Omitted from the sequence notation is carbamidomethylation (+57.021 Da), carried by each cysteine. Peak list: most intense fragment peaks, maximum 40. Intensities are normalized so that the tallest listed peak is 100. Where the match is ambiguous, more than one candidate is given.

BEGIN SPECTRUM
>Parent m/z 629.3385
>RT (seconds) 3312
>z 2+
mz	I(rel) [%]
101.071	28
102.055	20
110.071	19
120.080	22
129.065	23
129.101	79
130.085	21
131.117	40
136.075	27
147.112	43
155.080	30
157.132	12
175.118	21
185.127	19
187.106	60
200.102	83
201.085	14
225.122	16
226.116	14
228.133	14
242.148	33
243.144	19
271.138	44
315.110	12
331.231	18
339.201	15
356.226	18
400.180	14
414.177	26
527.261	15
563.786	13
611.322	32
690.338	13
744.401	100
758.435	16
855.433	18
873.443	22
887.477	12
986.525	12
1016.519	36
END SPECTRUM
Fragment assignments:
- 147.112: y1
- 331.231: y3
- 758.435: y7
- 887.477: y8
- 1016.519: y9
- 242.148: b2
- 129.101: y1-H2O
- 130.085: y1-NH3
- 563.786: y10-H2O²⁺
- 225.122: b2-NH3
- 101.071: immonium Q
- 102.055: immonium E
Match: LQEELNEAALK
Certainty: 0.95
Mods: none
Monoisotopic mass: 1256.6612 Da
Matched intensity: 31%
Measured neutral mass: 1256.662 Da
Probably co-isolated: AGAALEPGCVIAK/2 at m/z 628.84, with b2 129.065, b3 200.102, b4 271.138, y7 744.401, y8 873.443, y9 986.525

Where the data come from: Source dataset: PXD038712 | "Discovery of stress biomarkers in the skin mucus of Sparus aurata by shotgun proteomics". Origin (species): Sparus aurata. The proteins were cleaved with trypsin. MS/MS acquired on Q Exactive.